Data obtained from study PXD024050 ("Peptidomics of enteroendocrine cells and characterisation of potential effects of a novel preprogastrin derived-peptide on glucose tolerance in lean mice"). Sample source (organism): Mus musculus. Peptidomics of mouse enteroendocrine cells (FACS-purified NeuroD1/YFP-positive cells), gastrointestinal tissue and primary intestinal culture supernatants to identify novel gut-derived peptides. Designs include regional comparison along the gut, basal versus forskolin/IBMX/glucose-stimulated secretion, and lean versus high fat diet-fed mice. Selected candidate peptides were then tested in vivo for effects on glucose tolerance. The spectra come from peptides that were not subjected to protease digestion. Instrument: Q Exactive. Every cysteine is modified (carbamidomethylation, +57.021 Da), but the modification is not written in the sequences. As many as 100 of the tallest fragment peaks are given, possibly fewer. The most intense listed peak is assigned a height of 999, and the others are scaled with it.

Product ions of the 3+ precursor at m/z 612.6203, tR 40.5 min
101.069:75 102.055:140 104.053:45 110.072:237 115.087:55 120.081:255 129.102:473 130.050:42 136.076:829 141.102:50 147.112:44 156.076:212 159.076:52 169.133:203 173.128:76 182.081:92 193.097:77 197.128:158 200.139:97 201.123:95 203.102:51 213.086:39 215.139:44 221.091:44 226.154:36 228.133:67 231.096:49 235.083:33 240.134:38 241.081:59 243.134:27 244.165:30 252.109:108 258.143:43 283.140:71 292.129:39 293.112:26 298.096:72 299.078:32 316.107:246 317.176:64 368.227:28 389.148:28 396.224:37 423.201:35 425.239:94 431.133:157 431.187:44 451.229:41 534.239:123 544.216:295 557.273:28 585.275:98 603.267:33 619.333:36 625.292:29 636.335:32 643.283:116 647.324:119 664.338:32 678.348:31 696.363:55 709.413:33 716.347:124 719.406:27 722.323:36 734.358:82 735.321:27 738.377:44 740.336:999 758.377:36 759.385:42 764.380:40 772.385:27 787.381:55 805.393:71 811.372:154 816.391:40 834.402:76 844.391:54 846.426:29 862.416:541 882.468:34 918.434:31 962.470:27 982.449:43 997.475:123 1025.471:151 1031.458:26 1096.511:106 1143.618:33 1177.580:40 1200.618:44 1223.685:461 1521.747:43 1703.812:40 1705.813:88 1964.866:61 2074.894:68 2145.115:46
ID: NHPGQISAGYAPVLDCH, probability 99%
Formula: C79H118N24O25S
Theoretical neutral mass: 1834.8421 Da
Precursor error: -1.6 ppm
Share of listed intensity explained: 60%
Cleavages seen: 13 of 16
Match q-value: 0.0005
Protein: Elongation factor 1-alpha 1 (Eef1a1, P10126)
Residues: 348-364
Protein's organism: Mus musculus
Measured neutral mass: 1834.839 Da
Order taken from the database: N1-H2, P3-Q5
Explained peaks:
| m/z | ion |
|---|---|
| 740.336 | y6 |
| 136.076 | imm. Y |
| 862.416 | b9 |
| 544.216 | y4 |
| 316.107 | y2 |
| 110.072 | imm. H |
| 156.076 | y1 |
| 169.133 | int. PV-28 |
| 197.128 | int. PV |
| 431.133 | y3 |
| 811.372 | y7 |
| 1025.471 | b10 |
| 716.347 | b7-18 |
| 997.475 | a10 |
| 534.239 | b5 |
| 647.324 | b6 |
| 643.283 | y5 |
| 252.109 | b2 |
| 1096.511 | b11 |
| 201.123 | int. IS |
| 425.239 | int. PVLD |
| 734.358 | b7 |
| 193.097 | int. GY-28 |
| 173.128 | int. IS-28 |
| 298.096 | y2-18 |
| 283.140 | int. PGQ |
| 805.393 | b8 |
| 787.381 | b8-18 |
| 159.076 | int. SA |
| 221.091 | int. GY |
| 292.129 | int. AGY |
| 396.224 | int. PGQI |
| 722.323 | y6-18 |
| 619.333 | a6 |
| 423.201 | b9-17^2 |
| 235.083 | b2-17 |
| 389.148 | int. LDC |
| 1031.458 | y9 |